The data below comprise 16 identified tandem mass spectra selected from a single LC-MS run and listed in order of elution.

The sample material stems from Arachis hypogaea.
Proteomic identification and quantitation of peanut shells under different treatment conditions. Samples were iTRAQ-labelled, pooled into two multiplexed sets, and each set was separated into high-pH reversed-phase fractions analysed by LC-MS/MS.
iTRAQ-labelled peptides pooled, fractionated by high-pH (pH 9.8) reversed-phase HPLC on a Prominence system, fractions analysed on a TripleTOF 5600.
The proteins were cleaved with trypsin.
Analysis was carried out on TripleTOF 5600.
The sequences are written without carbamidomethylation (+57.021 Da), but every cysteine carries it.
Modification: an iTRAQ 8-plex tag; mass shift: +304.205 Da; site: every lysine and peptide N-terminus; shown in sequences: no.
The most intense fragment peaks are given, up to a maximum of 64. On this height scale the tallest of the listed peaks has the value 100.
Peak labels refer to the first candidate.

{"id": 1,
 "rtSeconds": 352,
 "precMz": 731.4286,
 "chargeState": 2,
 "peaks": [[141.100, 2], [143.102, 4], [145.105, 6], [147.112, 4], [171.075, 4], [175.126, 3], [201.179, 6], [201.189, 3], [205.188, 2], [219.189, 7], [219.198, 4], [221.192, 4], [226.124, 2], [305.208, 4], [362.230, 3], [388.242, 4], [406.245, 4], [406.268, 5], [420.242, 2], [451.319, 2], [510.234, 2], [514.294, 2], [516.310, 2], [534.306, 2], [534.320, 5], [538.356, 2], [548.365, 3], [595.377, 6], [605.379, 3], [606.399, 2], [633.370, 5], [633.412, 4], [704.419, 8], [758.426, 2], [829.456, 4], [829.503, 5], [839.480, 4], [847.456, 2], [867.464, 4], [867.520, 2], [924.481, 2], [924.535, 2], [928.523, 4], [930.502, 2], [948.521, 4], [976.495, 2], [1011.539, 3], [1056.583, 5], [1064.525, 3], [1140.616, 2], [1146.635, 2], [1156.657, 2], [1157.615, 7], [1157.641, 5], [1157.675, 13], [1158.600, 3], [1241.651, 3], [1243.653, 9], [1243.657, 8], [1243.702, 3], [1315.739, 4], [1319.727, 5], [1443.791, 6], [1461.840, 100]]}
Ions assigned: 406.268 = b1; 451.319 = y1; 516.310 = b2-H2O; 534.320 = b2; 538.356 = y2; 595.377 = y3; 704.419 = b4; 758.426 = y4; 829.456 = y5; 928.523 = y6; 1011.539 = b7; 1056.583 = y7; 1461.840 = p
Peptide: TQVAYGSK (90%)

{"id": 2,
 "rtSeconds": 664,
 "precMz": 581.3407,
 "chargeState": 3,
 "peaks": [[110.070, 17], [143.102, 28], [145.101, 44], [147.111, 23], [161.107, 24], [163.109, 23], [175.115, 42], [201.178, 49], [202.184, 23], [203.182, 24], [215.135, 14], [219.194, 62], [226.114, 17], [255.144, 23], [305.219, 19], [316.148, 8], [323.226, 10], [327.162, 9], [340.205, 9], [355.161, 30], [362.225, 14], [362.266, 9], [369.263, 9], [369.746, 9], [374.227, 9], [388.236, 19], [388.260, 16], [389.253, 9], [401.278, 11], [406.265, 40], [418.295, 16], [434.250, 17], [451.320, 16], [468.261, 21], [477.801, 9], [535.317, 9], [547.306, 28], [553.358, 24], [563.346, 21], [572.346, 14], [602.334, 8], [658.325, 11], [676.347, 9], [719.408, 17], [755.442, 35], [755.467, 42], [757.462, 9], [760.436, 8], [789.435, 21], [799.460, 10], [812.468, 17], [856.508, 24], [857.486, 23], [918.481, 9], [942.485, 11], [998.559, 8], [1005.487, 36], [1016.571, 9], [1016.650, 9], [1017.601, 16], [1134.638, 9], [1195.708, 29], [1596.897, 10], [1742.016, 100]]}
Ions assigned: 255.144 = y2-NH3; 369.263 = b1++; 547.306 = y4; 658.325 = y5-H2O; 676.347 = y5; 789.435 = y6; 918.481 = y7; 1005.487 = y8; 1195.708 = b5; 1742.016 = p
Peptide: KSELEFQPR (90%)

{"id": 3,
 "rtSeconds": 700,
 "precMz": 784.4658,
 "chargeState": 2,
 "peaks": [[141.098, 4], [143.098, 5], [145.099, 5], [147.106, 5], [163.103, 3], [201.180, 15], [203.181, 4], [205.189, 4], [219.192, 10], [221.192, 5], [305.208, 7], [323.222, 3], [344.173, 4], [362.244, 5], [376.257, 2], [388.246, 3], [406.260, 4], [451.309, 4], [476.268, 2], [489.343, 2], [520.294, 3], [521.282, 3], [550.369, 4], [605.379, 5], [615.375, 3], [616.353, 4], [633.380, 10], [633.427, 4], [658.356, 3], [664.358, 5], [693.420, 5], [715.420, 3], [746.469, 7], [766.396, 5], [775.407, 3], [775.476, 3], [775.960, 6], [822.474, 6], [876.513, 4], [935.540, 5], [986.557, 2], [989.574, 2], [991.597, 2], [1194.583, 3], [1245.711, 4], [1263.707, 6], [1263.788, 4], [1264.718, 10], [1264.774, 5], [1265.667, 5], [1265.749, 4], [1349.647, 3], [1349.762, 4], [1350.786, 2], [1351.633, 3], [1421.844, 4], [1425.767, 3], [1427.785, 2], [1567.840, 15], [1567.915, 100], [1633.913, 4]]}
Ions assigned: 406.260 = b1; 520.294 = b2; 615.375 = b3-H2O; 616.353 = b3-NH3; 633.380 = b3; 693.420 = y3; 746.469 = b4; 775.476 = p-H2O++; 775.960 = p-NH3++; 822.474 = y4; 935.540 = y5; 989.574 = b6; 1567.915 = p
Peptide: TNILENQK (99%)

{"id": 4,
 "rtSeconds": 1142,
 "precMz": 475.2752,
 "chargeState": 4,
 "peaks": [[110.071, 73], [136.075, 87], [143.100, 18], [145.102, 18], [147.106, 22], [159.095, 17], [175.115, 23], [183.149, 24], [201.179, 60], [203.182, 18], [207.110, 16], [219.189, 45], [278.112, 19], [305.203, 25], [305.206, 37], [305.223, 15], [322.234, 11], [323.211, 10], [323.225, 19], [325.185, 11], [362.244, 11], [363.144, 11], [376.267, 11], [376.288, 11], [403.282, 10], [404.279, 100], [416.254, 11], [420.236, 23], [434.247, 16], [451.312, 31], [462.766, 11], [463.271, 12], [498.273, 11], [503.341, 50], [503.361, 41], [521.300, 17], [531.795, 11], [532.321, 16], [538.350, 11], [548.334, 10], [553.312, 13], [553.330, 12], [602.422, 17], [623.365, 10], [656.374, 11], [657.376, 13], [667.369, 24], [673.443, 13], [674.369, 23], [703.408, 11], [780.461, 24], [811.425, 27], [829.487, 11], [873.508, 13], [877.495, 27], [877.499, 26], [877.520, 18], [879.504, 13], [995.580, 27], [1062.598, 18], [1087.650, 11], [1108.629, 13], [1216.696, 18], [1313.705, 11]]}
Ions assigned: 110.071 = imm. H; 136.075 = imm. Y; 278.112 = YGG internal; 325.185 = PIN internal; 376.288 = a1; 404.279 = b1; 416.254 = y3; 503.341 = b2; 531.795 = y10++; 553.312 = y4; 602.422 = b3; 667.369 = y5; 673.443 = b4; 780.461 = y6; 877.499 = y7; 1062.598 = y10
Peptide: VVVAYGGAPINHQLR (99%)

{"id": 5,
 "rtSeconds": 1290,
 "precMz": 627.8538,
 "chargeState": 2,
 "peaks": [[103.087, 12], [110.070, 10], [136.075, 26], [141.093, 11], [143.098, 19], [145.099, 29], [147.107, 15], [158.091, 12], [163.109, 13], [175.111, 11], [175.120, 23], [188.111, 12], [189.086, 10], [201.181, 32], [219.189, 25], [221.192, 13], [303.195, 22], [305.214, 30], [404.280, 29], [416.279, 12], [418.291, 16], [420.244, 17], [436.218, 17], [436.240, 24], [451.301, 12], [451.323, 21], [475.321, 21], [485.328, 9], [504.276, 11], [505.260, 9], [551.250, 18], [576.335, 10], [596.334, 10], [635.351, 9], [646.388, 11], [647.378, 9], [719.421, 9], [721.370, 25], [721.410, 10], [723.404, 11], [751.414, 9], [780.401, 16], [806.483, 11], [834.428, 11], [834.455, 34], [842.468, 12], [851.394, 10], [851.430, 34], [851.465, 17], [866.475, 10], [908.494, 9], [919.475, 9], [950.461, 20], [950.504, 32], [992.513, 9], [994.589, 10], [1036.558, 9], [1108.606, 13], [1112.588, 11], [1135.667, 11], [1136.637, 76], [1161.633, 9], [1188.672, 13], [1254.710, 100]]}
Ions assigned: 158.091 = y1-NH3; 175.120 = y1; 305.214 = cleaved tag; 404.280 = b1; 475.321 = b2; 504.276 = y4; 751.414 = b4; 780.401 = y6; 851.430 = y7; 1254.710 = p
Peptide: VAFELSER (90%)

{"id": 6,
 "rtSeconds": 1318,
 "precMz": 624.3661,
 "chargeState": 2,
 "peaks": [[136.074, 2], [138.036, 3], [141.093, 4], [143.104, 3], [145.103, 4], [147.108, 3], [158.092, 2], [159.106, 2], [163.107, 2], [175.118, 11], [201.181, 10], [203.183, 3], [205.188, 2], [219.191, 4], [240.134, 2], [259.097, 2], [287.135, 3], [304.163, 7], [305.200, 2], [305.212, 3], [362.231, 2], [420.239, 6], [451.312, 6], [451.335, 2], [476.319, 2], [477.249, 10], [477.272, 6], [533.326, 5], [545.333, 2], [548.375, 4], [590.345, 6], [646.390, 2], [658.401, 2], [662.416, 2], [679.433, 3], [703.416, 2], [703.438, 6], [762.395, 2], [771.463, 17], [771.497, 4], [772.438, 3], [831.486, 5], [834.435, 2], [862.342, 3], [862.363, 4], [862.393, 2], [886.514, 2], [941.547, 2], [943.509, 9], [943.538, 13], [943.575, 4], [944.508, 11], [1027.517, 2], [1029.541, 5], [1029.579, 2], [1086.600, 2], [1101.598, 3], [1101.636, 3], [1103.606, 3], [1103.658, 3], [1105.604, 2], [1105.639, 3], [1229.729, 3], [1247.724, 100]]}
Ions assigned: 158.092 = y1-NH3; 175.118 = y1; 287.135 = y2-NH3; 304.163 = y2; 305.212 = cleaved tag; 362.231 = b1; 590.345 = b3; 658.401 = y5; 703.438 = b4; 771.463 = y6; 831.486 = b5; 886.514 = y7; 1247.724 = p
Peptide: GDILQLER (99%)

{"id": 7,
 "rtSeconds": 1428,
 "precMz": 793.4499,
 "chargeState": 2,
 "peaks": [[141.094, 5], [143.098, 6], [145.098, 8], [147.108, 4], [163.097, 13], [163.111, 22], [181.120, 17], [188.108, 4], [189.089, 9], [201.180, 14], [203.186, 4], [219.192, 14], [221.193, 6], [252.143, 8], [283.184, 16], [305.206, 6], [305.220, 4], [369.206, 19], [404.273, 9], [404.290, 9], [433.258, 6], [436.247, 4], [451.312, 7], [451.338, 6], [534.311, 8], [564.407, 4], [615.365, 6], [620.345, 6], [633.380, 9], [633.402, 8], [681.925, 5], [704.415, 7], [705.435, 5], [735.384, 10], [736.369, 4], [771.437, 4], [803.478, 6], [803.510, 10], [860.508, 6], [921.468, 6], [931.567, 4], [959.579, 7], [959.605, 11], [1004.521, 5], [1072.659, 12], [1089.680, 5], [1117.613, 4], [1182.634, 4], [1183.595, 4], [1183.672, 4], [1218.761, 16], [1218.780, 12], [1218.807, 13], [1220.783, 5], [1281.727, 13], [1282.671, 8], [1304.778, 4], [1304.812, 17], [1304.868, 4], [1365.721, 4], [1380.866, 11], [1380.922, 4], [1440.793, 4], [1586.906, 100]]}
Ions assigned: 404.273 = b1; 451.312 = y1; 564.407 = y2; 620.345 = b3; 735.384 = b4; 921.468 = b5; 1182.634 = y7
Peptide: VTDDWTIK (90%)

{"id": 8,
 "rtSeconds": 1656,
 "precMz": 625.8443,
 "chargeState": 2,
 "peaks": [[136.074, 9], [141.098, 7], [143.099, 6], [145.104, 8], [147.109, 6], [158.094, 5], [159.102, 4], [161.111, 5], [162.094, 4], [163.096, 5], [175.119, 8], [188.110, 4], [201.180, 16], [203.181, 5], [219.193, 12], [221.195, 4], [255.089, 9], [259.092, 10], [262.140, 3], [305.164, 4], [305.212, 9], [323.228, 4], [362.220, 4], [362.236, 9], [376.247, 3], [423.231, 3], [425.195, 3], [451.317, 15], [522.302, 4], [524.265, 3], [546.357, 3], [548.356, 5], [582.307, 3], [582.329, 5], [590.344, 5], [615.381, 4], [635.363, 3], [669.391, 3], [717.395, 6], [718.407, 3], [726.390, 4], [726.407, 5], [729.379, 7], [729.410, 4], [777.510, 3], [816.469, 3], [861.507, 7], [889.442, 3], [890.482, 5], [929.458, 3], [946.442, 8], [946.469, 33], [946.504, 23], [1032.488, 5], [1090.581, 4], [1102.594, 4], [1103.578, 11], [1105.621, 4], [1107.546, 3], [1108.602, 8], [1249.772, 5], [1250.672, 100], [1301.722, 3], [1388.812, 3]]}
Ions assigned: 136.074 = imm. Y; 158.094 = y1-NH3; 175.119 = y1; 305.164 = y2-NH3; 305.212 = cleaved tag; 362.236 = b1; 423.231 = y3; 522.302 = y4; 582.329 = b3; 726.390 = y6; 729.379 = b4; 889.442 = y7; 1250.672 = p
Peptide: GYGFVTFR (90%)

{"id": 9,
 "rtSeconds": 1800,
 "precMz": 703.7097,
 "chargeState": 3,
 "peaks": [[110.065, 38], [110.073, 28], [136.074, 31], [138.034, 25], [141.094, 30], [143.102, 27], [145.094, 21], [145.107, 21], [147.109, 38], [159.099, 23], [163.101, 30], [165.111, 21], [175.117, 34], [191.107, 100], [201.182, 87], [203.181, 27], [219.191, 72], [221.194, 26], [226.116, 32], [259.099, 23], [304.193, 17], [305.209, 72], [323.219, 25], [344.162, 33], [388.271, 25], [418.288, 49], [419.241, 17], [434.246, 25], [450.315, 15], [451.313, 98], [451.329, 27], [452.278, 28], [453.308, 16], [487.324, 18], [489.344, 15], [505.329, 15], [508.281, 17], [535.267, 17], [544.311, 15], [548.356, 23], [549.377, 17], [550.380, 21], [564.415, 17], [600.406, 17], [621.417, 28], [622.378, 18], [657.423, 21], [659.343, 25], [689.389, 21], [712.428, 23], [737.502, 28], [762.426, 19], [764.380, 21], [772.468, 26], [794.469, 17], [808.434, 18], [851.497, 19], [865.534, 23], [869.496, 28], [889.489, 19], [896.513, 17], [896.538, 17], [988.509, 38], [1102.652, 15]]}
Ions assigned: 136.074 = imm. Y; 175.117 = y1; 487.324 = b2-H2O; 505.329 = b2; 544.311 = y4; 600.406 = b3-H2O; 659.343 = y5; 896.513 = b5; 988.509 = y8
Peptide: LSIYDPQVTEDQIQR (90%)

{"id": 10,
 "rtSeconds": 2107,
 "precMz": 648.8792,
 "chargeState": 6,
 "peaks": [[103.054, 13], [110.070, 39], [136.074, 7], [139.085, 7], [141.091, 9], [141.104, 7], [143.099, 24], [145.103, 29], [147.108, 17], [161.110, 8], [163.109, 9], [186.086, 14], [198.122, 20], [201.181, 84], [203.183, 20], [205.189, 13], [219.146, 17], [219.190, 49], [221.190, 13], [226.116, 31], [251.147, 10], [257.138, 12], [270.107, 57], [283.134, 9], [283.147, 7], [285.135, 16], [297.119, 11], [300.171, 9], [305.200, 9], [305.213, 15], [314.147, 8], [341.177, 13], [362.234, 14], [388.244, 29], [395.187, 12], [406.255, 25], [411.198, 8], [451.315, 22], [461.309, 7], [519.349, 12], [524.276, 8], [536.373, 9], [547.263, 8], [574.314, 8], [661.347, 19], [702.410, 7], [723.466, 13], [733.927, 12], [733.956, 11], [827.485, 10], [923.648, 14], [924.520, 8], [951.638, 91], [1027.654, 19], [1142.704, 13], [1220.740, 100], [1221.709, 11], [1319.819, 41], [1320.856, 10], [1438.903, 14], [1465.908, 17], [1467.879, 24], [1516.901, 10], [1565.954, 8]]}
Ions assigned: 110.070 = imm. H; 270.107 = PGD internal; 305.213 = cleaved tag; 314.147 = QGQ internal; 406.255 = b1; 411.198 = PQGQ internal; 451.315 = y1; 519.349 = b2; 524.276 = PQGQL internal; 702.410 = KPGD internal; 733.956 = b8++; 923.648 = a3; 951.638 = b3; 1027.654 = y4; 1220.740 = b6; 1319.819 = b7; 1565.954 = b9
Peptide: TLKPGDVFVFPQGQLHFQVNSGKK (90%)

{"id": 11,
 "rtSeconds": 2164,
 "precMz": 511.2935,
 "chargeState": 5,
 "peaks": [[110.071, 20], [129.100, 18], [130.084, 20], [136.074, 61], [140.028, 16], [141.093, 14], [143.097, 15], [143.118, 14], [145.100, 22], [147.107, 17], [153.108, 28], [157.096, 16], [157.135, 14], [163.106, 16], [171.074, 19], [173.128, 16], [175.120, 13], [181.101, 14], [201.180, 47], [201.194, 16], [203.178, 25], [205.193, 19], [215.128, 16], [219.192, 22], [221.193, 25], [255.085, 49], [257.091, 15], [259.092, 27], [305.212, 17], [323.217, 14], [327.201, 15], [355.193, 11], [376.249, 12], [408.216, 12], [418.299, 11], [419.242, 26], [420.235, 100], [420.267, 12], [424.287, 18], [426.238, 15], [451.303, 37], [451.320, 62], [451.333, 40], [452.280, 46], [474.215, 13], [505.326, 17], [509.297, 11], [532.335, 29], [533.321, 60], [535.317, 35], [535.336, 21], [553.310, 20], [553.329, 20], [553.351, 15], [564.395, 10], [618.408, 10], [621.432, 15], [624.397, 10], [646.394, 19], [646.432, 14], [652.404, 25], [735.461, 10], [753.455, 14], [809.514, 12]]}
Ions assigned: 136.074 = imm. Y; 305.212 = cleaved tag; 424.287 = a1; 426.238 = PTGVA internal; 451.320 = y1; 452.280 = b1; 535.317 = b2-H2O; 553.329 = b2; 564.395 = y2; 621.432 = y3; 624.397 = a3; 652.404 = b3; 753.455 = b4; 809.514 = y5
Peptide: FTVTTYSPTGVAITSTGIK (90%)

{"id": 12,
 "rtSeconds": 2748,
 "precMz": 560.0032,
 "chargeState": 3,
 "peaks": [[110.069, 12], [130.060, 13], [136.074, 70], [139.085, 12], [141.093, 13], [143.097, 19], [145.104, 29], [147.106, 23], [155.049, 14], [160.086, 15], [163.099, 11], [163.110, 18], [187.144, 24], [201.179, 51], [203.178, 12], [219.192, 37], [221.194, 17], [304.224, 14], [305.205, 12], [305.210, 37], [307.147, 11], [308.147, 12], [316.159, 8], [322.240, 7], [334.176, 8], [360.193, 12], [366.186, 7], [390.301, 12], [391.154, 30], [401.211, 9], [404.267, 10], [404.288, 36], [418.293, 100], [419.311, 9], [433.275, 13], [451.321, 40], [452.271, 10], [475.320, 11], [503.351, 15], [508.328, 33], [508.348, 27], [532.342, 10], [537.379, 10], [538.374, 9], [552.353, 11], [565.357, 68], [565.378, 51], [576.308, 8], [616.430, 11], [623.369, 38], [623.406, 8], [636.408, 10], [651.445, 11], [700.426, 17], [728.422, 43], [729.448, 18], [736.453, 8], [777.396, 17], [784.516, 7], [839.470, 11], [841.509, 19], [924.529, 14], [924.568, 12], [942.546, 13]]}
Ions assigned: 136.074 = imm. Y; 305.210 = cleaved tag; 390.301 = a1; 418.293 = b1; 451.321 = y1; 508.348 = y2; 537.379 = a2; 565.357 = b2; 623.369 = y3; 700.426 = a3; 728.422 = b3; 736.453 = y4; 841.509 = b4; 924.568 = b5-H2O; 942.546 = b5
Peptide: LFYLTIDGK (99%)

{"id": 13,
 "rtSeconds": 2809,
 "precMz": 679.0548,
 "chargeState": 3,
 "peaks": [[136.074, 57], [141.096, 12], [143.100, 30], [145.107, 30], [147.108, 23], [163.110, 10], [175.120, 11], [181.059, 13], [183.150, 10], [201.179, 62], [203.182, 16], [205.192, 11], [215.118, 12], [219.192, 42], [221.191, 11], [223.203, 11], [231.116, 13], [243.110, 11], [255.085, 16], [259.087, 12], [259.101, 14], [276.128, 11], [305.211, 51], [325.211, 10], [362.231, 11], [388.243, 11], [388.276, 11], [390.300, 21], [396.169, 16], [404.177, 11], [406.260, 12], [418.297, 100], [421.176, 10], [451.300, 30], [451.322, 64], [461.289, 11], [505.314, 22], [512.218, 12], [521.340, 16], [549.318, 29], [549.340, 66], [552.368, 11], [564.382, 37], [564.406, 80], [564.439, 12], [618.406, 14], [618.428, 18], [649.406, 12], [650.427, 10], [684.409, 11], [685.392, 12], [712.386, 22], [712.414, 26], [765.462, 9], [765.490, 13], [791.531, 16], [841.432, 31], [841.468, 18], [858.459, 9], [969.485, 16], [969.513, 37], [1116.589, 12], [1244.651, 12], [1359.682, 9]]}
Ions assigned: 136.074 = imm. Y; 390.300 = a1; 418.297 = b1; 421.176 = YEQ internal; 451.322 = y1; 521.340 = a2; 549.340 = b2; 564.406 = y2; 684.409 = a3; 712.414 = b3; 791.531 = y4; 841.432 = b4; 969.513 = b5; 1116.589 = b6; 1244.651 = b7
Peptide: IMYEQFQNILK (99%)

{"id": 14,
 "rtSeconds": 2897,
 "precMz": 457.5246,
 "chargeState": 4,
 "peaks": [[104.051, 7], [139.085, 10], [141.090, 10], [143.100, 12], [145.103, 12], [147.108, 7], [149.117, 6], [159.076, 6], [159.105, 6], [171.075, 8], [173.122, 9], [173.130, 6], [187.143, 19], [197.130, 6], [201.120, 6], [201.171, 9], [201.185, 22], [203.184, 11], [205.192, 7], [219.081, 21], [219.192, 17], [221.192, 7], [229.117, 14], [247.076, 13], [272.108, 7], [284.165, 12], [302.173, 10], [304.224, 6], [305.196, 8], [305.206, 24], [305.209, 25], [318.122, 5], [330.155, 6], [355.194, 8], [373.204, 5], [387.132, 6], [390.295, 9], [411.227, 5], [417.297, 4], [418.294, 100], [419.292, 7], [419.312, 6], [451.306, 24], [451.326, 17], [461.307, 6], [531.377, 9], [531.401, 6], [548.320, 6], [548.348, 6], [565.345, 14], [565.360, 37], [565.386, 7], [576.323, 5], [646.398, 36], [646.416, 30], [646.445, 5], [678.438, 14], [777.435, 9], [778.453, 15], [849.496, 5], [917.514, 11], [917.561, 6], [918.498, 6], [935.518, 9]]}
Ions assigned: 104.051 = imm. M; 305.209 = cleaved tag; 373.204 = ASIT internal; 390.295 = a1; 418.294 = b1; 451.326 = y1; 531.377 = b2; 565.360 = y2; 646.416 = b3; 678.438 = y3; 777.435 = b4; 917.514 = b6-H2O; 935.518 = b6
Peptide: ILDMASITLNK (99%)

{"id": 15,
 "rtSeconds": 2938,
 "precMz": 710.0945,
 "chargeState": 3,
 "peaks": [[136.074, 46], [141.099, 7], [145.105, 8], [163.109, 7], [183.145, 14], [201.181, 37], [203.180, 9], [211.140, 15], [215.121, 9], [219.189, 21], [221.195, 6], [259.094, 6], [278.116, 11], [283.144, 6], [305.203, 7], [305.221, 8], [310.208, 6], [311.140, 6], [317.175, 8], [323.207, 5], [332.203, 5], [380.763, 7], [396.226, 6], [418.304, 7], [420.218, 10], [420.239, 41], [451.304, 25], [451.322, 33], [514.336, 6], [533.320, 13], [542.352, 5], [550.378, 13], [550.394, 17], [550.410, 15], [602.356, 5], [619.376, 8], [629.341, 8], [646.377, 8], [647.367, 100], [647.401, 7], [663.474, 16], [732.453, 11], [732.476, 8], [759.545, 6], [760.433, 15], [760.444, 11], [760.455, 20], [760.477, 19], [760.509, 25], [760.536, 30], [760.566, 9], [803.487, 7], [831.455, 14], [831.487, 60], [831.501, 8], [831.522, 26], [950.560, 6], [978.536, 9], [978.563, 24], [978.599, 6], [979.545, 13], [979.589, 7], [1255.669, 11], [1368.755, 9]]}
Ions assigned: 136.074 = imm. Y; 278.116 = YN internal; 283.144 = FY-CO internal; 311.140 = FY internal; 380.763 = y4++; 420.239 = b1; 451.322 = y1; 533.320 = b2; 550.394 = y2; 619.376 = a3; 647.367 = b3; 663.474 = y3; 760.455 = b4; 760.536 = y4; 831.487 = b5; 950.560 = a6; 978.563 = b6; 1255.669 = b8; 1368.755 = b9
Peptide: DINIAFYNLPIVK (99%)

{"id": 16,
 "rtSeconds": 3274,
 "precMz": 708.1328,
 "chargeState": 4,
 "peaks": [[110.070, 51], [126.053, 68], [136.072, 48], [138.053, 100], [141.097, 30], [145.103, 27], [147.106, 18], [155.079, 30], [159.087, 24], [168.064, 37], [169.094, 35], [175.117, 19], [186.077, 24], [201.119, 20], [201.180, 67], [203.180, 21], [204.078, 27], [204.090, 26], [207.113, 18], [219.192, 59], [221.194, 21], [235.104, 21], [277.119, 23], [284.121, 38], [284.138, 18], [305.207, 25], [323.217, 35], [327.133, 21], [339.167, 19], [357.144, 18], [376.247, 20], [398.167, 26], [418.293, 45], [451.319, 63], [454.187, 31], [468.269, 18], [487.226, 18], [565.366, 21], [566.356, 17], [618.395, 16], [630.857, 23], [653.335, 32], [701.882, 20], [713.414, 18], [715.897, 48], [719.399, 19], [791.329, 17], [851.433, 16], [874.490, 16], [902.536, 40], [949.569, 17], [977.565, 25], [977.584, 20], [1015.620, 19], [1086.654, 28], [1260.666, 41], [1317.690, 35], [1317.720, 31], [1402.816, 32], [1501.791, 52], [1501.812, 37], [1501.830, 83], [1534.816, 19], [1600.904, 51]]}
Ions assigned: 110.070 = imm. H; 418.293 = b1; 451.319 = y1; 566.356 = y2; 713.414 = y3; 902.536 = b5; 1015.620 = b6; 1086.654 = b7
Peptide: LLSHFLAYGEVEEGPLGFDK (90%)